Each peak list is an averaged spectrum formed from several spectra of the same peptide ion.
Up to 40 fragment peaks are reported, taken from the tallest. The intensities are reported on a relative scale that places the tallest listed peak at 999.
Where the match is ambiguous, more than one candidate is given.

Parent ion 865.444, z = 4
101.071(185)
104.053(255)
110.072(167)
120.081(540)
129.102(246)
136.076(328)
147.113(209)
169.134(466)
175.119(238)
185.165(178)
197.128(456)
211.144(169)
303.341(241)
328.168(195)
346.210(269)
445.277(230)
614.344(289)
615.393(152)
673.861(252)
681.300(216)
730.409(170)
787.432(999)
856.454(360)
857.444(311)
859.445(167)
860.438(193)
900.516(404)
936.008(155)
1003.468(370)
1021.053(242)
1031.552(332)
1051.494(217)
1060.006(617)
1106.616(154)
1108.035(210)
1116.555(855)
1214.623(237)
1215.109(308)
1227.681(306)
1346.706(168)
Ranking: {"QFREQM(ox)SAAGFTLAGADHAIIPVMLGDAVVAQK": "90%"}
Modifications: oxidation on M6
Share of listed intensity explained: 72%
Cleavages seen: 10 of 32
From protein: 2-amino-3-ketobutyrate coenzyme A ligase (kbl, P0AB77)
Protein positions: 308-340
Species: Escherichia coli
Annotation: y1 (147.11), y3 (346.21), y4 (445.28), y7 (730.41), y8 (787.43), y9 (900.52), y10 (1031.55), y12 (1227.68), y12(2+) (614.34), b19(2+) (1003.47), b20(2+) (1060.01), b21(2+) (1116.56), b23(2+) (1214.62), y1-H2O (129.10), b20-NH3(2+) (1051.49), b21-NH3(2+) (1108.04), a1 (101.07), int PV-CO (169.13), int PV (197.13), int IP (211.14), int PVM (328.17), Imm-M (104.05), Imm-H (110.07), Imm-F (120.08), b23(2+) iso1 (1215.11)

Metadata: The specimen is from Escherichia coli. For these spectra the fragmentation method was HCD.